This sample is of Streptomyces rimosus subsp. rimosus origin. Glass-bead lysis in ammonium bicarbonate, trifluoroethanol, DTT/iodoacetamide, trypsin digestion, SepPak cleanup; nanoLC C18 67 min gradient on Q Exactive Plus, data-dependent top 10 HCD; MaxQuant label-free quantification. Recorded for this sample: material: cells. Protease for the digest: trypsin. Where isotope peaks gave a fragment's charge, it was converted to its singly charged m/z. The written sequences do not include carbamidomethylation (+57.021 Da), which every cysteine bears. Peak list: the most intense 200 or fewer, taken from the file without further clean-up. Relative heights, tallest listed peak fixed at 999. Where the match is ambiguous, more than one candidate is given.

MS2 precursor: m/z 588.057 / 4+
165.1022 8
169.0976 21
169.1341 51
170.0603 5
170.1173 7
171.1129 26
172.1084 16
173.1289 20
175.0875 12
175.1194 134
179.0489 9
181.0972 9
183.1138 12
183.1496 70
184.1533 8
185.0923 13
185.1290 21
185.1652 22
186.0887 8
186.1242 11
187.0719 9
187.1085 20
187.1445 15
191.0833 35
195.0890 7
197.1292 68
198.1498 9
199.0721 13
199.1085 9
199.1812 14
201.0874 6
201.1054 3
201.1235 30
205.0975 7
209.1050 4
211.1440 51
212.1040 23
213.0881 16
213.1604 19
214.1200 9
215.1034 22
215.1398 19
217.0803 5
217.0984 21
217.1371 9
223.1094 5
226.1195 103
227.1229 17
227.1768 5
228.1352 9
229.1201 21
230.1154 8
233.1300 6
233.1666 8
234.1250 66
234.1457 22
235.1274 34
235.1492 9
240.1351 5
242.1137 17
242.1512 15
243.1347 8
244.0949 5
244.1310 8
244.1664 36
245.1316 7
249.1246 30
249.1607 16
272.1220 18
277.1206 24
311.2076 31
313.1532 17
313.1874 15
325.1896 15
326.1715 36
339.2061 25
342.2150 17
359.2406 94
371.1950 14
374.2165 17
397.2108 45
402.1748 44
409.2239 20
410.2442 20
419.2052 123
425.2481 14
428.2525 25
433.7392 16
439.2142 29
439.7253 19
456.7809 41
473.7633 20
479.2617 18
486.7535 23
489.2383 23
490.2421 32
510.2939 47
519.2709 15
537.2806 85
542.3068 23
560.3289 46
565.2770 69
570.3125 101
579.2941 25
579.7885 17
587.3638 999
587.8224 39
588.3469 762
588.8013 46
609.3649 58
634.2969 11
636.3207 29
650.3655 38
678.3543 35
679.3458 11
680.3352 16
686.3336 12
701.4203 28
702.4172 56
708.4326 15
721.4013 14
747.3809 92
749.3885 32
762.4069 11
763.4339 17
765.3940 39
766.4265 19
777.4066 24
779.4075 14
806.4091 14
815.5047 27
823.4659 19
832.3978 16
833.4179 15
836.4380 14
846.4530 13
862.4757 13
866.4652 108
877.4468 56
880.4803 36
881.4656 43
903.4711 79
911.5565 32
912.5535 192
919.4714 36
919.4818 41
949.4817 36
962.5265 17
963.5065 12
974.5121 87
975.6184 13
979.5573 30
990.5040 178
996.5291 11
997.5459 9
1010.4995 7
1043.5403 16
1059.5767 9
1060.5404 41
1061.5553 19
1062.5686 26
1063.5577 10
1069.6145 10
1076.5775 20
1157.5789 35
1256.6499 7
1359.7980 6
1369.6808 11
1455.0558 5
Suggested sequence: FEDGNRLPLDVNVGDVVLYSK, 90%
Chemical formula: C105H165N27O34; Intensity explained: 7%; Cleavages seen: 12 of 20; Taxon: Streptomyces rimosus; Precursor neutral mass: 2348.199 Da; Order not shown by the fragments: F1-E2, D3-L7, P8-D10, S20-K21
Ions assigned: 234.1457 (y2), 397.2108 (y3), 199.1085 (y3++), 510.2939 (y4), 609.3649 (y5), 708.4326 (y6), 823.4659 (y7), 880.4803 (y8), 979.5573 (y9), 277.1206 (b2), 832.3978 (b7), 1157.5789 (b10), 579.2941 (b10++), 1256.6499 (b11), 862.4757 (y8-H2O), 962.5265 (y9-NH3), 1076.5775 (y10-NH3), 249.1246 (a2), 235.1492 (y2 isotope)